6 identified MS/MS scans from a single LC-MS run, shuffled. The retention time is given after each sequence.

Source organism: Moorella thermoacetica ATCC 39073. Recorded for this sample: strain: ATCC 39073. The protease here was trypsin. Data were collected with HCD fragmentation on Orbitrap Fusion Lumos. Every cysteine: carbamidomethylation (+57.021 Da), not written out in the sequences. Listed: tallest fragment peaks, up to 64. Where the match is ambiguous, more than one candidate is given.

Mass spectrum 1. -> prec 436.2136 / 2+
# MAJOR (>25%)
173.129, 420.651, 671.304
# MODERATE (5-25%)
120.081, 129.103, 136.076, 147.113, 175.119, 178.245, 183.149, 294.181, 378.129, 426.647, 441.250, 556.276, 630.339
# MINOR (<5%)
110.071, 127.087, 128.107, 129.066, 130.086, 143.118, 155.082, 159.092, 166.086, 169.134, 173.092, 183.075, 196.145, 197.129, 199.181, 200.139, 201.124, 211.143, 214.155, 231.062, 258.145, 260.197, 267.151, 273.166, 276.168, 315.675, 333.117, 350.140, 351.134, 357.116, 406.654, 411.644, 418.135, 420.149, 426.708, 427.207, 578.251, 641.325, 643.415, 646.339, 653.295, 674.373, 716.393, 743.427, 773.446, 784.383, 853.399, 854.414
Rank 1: SIDDFFK
Reliability: 0.99
What each peak is:
| m/z | ion |
|---|---|
| 173.129 | a2 |
| 671.304 | y5 |
| 120.081 | immonium F |
| 294.181 | y2 |
| 378.129 | internal-DDF |
| 441.250 | y3 |
| 147.113 | y1 |
| 129.103 | y1-H2O |
| 556.276 | y4 |
| 201.124 | b2 |
| 130.086 | y1-NH3 |
| 578.251 | b5 |
| 427.207 | prec-H2O(2+) |
| 784.383 | y6 |
| 276.168 | y2-H2O |
| 653.295 | y5-H2O |
Retention time: 74.6 min

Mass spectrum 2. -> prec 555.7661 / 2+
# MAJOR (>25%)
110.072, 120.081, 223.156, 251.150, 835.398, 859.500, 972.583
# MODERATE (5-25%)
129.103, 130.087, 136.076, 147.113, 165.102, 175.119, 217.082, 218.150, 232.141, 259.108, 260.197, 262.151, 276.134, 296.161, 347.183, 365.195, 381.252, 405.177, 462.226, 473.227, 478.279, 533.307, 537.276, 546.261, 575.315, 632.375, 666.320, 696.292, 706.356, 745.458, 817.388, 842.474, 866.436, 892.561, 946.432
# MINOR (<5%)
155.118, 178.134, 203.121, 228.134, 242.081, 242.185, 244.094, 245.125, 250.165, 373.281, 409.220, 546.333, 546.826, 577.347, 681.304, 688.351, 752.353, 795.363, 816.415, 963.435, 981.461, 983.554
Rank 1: FQEMITEGR
Reliability: 0.99
What each peak is:
| m/z | ion |
|---|---|
| 835.398 | y7 |
| 120.081 | immonium F |
| 706.356 | y6 |
| 276.134 | b2 |
| 575.315 | y5 |
| 175.119 | y1 |
| 462.226 | y4 |
| 946.432 | y8-NH3 |
| 259.108 | b2-NH3 |
| 405.177 | b3 |
| 473.227 | y8-H2O(2+) |
| 232.141 | y2 |
| 817.388 | y7-H2O |
| 688.351 | y6-H2O |
Apparently also in the isolation window: HLNLVASISR, charge 2, m/z 555.33; its peaks: b2 251.150, y2 262.151, b3 365.195, b4 478.279, y5 533.307, b5 577.347, y6 632.375, y7 745.458, y8 859.500, y9 972.583
Retention time: 38.8 min

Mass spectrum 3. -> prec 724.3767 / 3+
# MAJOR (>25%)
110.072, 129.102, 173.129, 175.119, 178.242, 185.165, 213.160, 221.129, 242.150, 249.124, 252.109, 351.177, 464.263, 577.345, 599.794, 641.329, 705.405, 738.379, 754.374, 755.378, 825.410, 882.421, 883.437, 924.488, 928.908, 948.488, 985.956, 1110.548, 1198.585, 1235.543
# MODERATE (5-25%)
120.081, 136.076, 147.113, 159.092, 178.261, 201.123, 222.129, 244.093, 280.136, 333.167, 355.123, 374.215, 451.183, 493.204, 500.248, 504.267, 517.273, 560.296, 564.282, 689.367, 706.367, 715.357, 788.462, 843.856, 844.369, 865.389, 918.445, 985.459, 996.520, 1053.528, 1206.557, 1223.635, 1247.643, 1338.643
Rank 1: HNVILQQDLGEVSPHEEVK
Reliability: 0.99
What each peak is:
| m/z | ion |
|---|---|
| 1110.548 | y10 |
| 464.263 | b4 |
| 948.488 | b8 |
| 738.379 | y6 |
| 577.345 | b5 |
| 825.410 | y7 |
| 705.405 | b6 |
| 924.488 | y8 |
| 110.072 | immonium H |
| 351.177 | b3 |
| 252.109 | b2 |
| 129.102 | y1-H2O |
| 641.329 | y5 |
| 1247.643 | b11 |
| 504.267 | y4 |
| 333.167 | b3-H2O |
| 1338.643 | y12 |
| 147.113 | y1 |
| 1053.528 | y9 |
| 1223.635 | y11 |
| 493.204 | internal-PHEE |
Apparently also in the isolation window: TFSDIQGHWAQR, charge 2, m/z 723.35; its peaks: y1 175.119, b2 249.124, y3 374.215, b4 451.183, y4 560.296, y6 754.374
Retention time: 44.6 min

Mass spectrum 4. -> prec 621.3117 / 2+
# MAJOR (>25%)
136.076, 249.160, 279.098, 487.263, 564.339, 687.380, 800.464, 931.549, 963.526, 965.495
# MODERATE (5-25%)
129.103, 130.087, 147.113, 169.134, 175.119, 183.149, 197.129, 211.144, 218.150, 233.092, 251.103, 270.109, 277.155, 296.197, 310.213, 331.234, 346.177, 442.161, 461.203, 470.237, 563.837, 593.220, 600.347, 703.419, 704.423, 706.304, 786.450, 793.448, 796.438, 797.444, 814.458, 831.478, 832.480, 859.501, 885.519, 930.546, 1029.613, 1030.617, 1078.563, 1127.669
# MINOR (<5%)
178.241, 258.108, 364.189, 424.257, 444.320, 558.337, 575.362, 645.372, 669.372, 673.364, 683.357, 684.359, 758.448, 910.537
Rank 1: YDYLSLPGASR
Reliability: 0.99
What each peak is:
| m/z | ion |
|---|---|
| 687.380 | y7 |
| 136.076 | immonium Y |
| 487.263 | y5 |
| 249.160 | internal-YL-CO |
| 800.464 | y8 |
| 279.098 | b2 |
| 963.526 | y9 |
| 600.347 | y6 |
| 442.161 | b3 |
| 1078.563 | y10 |
| 251.103 | a2 |
| 277.155 | internal-YL |
| 470.237 | y5-NH3 |
| 346.177 | internal-YLS-H2O |
| 175.119 | y1 |
| 669.372 | y7-H2O |
| 364.189 | internal-YLS |
Apparently also in the isolation window: LPVVQQMILAK, charge 2, m/z 620.38; its peaks: y1 147.113, b2 211.144, y2 218.150, b3 310.213, y3 331.234, y4 444.320, y5 575.362, y6 703.419, b7 796.438, y7 831.478, y8 930.546, y9 1029.613
Retention time: 71.5 min

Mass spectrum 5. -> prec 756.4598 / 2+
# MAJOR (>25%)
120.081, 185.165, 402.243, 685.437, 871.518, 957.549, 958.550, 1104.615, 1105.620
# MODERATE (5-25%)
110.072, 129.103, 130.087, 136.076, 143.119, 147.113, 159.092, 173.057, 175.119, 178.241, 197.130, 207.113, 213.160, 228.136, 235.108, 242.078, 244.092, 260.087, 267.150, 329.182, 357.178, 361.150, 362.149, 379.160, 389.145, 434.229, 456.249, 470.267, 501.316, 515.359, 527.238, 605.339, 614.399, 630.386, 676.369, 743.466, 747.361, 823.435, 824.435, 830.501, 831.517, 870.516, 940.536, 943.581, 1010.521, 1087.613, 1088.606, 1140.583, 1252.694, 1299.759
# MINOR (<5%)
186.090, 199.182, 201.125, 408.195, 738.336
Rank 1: LVAGDIISIDIGVVK
Reliability: 0.99
What each peak is:
| m/z | ion |
|---|---|
| 185.165 | a2 |
| 213.160 | b2 |
| 830.501 | y8 |
| 943.581 | y9 |
| 1299.759 | y13 |
| 515.359 | y5 |
| 129.103 | y1-H2O |
| 147.113 | y1 |
| 630.386 | y6 |
| 456.249 | b5 |
| 130.087 | y1-NH3 |
| 743.466 | y7 |
Apparently also in the isolation window: DGSFFSNAALVGAVR, charge 2, m/z 755.89; its peaks: b2 173.057, y1 175.119, b3 260.087, y5 501.316, y6 614.399, y7 685.437, y9 870.516, y10 957.549, y11 1104.615
Retention time: 101.0 min

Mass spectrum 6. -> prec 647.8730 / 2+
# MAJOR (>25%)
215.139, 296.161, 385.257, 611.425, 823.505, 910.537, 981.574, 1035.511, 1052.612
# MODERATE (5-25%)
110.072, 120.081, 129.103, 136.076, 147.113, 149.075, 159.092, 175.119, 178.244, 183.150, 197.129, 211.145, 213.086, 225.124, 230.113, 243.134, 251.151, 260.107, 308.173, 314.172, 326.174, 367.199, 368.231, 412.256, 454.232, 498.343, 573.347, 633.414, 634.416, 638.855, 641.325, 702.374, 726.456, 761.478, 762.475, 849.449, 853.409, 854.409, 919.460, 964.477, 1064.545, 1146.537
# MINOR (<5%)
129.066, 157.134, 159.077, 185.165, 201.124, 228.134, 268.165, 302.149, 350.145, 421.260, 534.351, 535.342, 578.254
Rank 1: EIAASPDLLPLR
Reliability: 0.99
What each peak is:
| m/z | ion |
|---|---|
| 823.505 | y7 |
| 1052.612 | y10 |
| 215.139 | a2 |
| 910.537 | y8 |
| 611.425 | y5 |
| 981.574 | y9 |
| 296.161 | b3-H2O |
| 385.257 | y3 |
| 175.119 | y1 |
| 243.134 | b2 |
| 412.256 | y7(2+) |
| 498.343 | y4 |
| 726.456 | y6 |
| 314.172 | b3 |
| 183.150 | internal-LP-CO |
| 368.231 | y3-NH3 |
| 211.145 | internal-LP |
| 225.124 | b2-H2O |
| 230.113 | internal-AAS |
| 213.086 | internal-PD |
| 454.232 | b5-H2O |
| 367.199 | b4-H2O |
| 326.174 | internal-PDL |
| 159.077 | internal-AS |
Apparently also in the isolation window: IHGILVQLPLPDHIDEK, charge 3, m/z 646.37; its peaks: y1 147.113, b2 251.151, b3 308.173, b6 633.414, y5 641.325, y7 853.409
Retention time: 75.7 min